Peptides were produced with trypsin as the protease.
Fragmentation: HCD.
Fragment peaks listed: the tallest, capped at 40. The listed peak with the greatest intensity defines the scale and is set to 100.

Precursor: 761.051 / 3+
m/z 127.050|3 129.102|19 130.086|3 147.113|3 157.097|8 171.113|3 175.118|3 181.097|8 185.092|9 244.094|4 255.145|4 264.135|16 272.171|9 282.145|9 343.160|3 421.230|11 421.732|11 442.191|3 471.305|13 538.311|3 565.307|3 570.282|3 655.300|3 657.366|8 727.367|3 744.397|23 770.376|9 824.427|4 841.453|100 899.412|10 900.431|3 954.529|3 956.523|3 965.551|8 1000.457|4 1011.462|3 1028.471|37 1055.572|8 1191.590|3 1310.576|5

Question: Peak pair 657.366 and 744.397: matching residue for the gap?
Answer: With a residue mass of 87.032, serine (S) matches the gap of 87.031.

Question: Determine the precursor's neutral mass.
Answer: The value is 2280.131 Da, the product of (m/z − 1.00728) and 3.

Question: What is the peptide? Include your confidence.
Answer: GDAVGRVDEEPTTLPSGEAKPR (prob. 99%)

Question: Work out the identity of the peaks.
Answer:
841.453,y8+
1028.471,b10+
744.397,y7+
129.102,VG-CO internal
471.305,y4+
421.732,y8++ isotope
421.230,y8++
899.412,b9+
272.171,y2+
770.376,b8+
185.092,PS internal
657.366,y6+
1055.572,y10+
157.097,VG internal
1310.576,b13-NH3+
824.427,y8-NH3+
244.094,b3+
255.145,y2-NH3+
954.529,y9+
343.160,b4+
655.300,b13-H2O++
171.113,AV internal
175.118,y1+
727.367,y7-NH3+
442.191,PSGEA internal

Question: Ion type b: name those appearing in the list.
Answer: b3, b4, b8, b9 and b10.

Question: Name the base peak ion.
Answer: At m/z 841.453: y8+, corresponding to the last 8 residues (PSGEAKPR), charge 1+.